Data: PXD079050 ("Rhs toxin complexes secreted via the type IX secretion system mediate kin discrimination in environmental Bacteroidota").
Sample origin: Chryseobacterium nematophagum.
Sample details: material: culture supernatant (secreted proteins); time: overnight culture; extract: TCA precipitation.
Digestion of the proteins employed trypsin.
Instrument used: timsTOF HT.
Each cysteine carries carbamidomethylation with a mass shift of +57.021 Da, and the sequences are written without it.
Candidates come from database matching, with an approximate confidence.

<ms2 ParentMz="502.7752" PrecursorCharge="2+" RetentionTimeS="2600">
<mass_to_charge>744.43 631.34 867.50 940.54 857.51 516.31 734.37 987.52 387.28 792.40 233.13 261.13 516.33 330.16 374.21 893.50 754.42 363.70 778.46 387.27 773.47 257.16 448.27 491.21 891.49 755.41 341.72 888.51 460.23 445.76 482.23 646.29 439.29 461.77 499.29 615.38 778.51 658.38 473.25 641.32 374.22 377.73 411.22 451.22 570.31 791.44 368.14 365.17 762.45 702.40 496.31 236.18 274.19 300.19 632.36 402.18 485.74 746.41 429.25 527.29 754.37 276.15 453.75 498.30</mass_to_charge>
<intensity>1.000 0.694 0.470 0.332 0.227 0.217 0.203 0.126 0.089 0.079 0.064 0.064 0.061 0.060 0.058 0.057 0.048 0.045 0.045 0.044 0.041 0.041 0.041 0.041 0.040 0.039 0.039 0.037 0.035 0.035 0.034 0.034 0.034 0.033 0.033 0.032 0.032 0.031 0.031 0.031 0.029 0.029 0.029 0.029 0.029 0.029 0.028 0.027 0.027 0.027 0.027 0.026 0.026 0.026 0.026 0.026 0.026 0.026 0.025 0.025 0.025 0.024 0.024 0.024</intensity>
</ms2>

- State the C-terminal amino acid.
  R, arginine.

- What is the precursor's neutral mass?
  With 1.00728 as the proton mass, (m/z − 1.00728) × 2 = 1003.536 Da.

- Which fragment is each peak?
  233.13 = a2 | 257.16 = y2-NH3 | 261.13 = b2 | 274.19 = y2 | 374.21 = b3 | 387.28 = y3 | 498.30 = y4-H2O | 499.29 = y4-NH3 | 516.31 = y4 | 631.34 = y5 | 744.43 = y6 | 857.51 = y7

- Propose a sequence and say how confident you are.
  M[Oxidation]LLDELVR
Confidence: 99%
Could also be: none in contention

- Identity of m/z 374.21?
  Peak m/z 374.21 -> b3: the first 3 residues (MLL), charge 1+.